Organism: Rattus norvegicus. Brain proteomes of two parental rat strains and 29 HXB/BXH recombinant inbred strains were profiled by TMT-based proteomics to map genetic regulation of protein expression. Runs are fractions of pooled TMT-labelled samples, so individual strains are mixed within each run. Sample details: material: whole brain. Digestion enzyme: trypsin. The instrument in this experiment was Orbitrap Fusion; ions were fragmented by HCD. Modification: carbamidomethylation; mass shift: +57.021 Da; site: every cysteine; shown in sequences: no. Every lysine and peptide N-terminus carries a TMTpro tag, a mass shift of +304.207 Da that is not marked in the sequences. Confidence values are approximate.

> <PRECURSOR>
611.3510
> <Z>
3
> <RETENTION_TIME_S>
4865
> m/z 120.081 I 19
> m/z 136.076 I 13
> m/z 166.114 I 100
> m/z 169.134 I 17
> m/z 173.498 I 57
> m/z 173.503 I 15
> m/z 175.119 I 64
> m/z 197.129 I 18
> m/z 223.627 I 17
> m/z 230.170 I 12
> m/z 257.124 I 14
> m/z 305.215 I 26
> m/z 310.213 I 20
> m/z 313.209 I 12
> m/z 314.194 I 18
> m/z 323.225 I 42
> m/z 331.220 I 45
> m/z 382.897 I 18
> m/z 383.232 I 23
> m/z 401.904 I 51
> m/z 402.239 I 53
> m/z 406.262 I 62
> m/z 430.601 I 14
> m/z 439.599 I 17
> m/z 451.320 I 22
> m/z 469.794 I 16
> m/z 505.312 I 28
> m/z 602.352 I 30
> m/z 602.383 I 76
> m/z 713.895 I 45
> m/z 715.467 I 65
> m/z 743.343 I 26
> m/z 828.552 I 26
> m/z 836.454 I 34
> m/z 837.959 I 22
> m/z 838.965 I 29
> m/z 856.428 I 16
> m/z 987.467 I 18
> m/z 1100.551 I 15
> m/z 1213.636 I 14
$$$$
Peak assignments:
mz,ion
166.114,y2++
169.134,internal PV-CO
175.119,y1
197.129,internal PV
223.627,y3++
305.215,whole tag
310.213,internal PVL
313.209,y2-H2O
314.194,y2-NH3
331.220,y2
406.262,b1
602.383,b3
713.895,y12++
715.467,b4
743.343,y6-NH3
828.552,b5
856.428,y7-NH3
987.467,y8-NH3
1100.551,y9-NH3
1213.636,y10-NH3
Assignment: TPVLLMLGQEDRR
Estimated confidence: confident, 99%
Mods: only the fixed ones | Molecular formula: C73[13C]7H139N21[15N]2O23S | Precursor mass error: +0.1 ppm | Matched intensity: 57% | Bond coverage: 7 of 12 | Protein: Acylamino-acid-releasing enzyme (Apeh, P13676) | Neutral mass: 1831.031 Da | Order taken from the database: P2-V3, M6-E10